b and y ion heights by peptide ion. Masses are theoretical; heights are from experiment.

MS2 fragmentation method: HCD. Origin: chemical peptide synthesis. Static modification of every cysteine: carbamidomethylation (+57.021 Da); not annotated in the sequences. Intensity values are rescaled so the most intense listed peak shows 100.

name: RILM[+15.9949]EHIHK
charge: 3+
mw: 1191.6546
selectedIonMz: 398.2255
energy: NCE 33
peaks:
  147.113: 78  # y1
  267.661: 12  # y4++
  270.192: 67  # b2
  284.172: 49  # y2
  383.277: 100  # b3
  397.256: 22  # y3
  398.710: 35  # b6++
  530.312: 20  # b4
  534.315: 15  # y4
  659.354: 35  # b5
  796.413: 30  # b6
  909.497: 24  # b7

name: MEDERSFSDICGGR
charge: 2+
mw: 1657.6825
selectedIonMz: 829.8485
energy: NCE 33
peaks:
  175.119: 11  # y1
  232.140: 3  # y2
  261.090: 5  # b2
  289.162: 4  # y3
  376.117: 3  # b3
  449.193: 5  # y4
  562.277: 46  # y5
  577.772: 17  # y10++
  642.294: 100  # y11++
  661.261: 5  # b5
  677.304: 2  # y6
  699.807: 19  # y12++
  764.336: 9  # y7
  911.404: 5  # y8
  998.436: 13  # y9
  1097.420: 33  # b9
  1210.505: 3  # b10
  1370.535: 3  # b11
  1484.578: 2  # b13

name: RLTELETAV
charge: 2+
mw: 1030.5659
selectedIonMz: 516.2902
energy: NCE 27
peaks:
  118.086: 43  # y1
  189.123: 44  # y2
  290.171: 12  # y3
  307.187: 5  # b5++
  371.240: 4  # b3
  371.708: 9  # b6++
  422.232: 24  # b7++
  500.283: 18  # b4
  613.367: 40  # b5
  742.409: 89  # b6
  843.457: 100  # b7
  914.494: 85  # b8

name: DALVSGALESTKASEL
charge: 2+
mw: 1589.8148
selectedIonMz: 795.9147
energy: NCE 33
peaks:
  132.102: 5  # y1
  187.071: 55  # b2
  261.145: 2  # y2
  300.155: 100  # b3
  348.177: 2  # y3
  399.224: 15  # b4
  486.256: 5  # b5
  489.261: 1  # y9++
  543.277: 3  # b6
  547.309: 15  # y5
  596.806: 3  # y12++
  614.314: 9  # b7
  648.356: 9  # y6
  727.398: 3  # b8
  735.388: 13  # y7
  738.401: 2  # y15++
  856.441: 2  # b9
  864.431: 11  # y8
  977.515: 7  # y9
  1044.521: 1  # b11
  1048.552: 3  # y10
  1105.573: 8  # y11
  1192.606: 21  # y12
  1243.653: 1  # b13
  1291.674: 5  # y13

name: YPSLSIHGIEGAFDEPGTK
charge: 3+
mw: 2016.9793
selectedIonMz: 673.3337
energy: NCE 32
peaks:
  147.113: 15  # y1
  248.160: 6  # y2
  261.123: 23  # b2
  402.235: 100  # y4
  428.222: 22  # b8++
  531.277: 25  # y5
  549.285: 5  # b10++
  577.796: 4  # b11++
  613.314: 4  # b12++
  646.304: 23  # y6
  679.323: 28  # y13++
  735.865: 6  # y14++
  744.362: 4  # b14++
  779.381: 16  # y15++
  793.373: 25  # y7
  835.923: 27  # y16++
  855.436: 11  # b8
  864.410: 12  # y8
  879.439: 76  # y17++
  921.431: 45  # y9
  927.965: 51  # y18++
  1050.474: 42  # y10
  1163.558: 6  # y11
  1220.579: 40  # y12
  1357.638: 16  # y13

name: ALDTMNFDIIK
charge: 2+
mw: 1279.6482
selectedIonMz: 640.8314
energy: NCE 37
peaks:
  147.113: 52  # y1
  185.128: 100  # b2
  260.197: 45  # y2
  300.155: 31  # b3
  373.281: 28  # y3
  401.203: 13  # b4
  488.308: 34  # y4
  635.376: 25  # y5
  749.419: 50  # y6
  880.460: 29  # y7
  981.507: 28  # y8
  1096.534: 45  # y9

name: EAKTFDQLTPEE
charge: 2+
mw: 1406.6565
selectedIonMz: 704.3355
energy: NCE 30
peaks:
  148.060: 7  # y1
  277.103: 6  # y2
  329.182: 2  # b3
  374.156: 100  # y3
  430.230: 3  # b4
  475.203: 11  # y4
  577.298: 2  # b5
  692.325: 3  # b6
  820.384: 3  # b7
  933.468: 5  # b8
  1034.515: 12  # b9